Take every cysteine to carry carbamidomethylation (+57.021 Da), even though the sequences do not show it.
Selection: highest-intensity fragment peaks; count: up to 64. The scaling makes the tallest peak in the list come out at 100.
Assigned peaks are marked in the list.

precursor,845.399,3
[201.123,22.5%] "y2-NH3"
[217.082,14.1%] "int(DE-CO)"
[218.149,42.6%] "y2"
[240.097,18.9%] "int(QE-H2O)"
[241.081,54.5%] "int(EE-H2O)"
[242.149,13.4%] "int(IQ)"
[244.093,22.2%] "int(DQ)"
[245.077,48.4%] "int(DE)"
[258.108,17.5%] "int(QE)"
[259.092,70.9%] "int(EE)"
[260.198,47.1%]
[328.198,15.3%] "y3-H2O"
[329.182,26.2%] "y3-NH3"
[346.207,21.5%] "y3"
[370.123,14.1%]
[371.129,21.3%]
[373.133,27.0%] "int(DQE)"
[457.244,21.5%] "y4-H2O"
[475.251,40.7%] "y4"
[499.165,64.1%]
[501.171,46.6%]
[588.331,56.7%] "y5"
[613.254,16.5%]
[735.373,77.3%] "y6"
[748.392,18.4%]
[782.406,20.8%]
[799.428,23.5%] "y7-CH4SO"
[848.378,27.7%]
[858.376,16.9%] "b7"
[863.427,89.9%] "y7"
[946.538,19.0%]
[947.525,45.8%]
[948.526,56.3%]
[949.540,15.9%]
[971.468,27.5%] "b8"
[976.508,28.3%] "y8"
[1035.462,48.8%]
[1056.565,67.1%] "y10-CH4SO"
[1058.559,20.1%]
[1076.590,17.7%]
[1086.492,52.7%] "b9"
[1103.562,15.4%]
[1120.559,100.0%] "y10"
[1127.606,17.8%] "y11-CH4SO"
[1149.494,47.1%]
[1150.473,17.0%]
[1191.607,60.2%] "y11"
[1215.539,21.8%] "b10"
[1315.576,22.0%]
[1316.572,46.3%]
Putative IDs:
#1 VKDQEEELDEQAGSIQM[+15.9949]LEQAK, probability 99%
Modifications: oxidation on M17 | Elemental formula: C104H172N28O43S | Calculated mass: 2533.1854 Da | Share of listed intensity explained: 63% | Backbone bonds with an ion: 13 of 21 | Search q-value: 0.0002 | Order not fixed by the main ion series: V1-E7, G13-S14, A21-K22

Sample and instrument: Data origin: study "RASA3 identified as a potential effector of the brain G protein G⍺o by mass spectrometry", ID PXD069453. Sampled organism(s): Mus musculus. Sample details: material: whole brain lysate immunoprecipitate; treatment: control IgG IP; extract: gel plug in-gel tryptic digest. Digest: trypsin. The peptides were measured on Q Exactive Plus.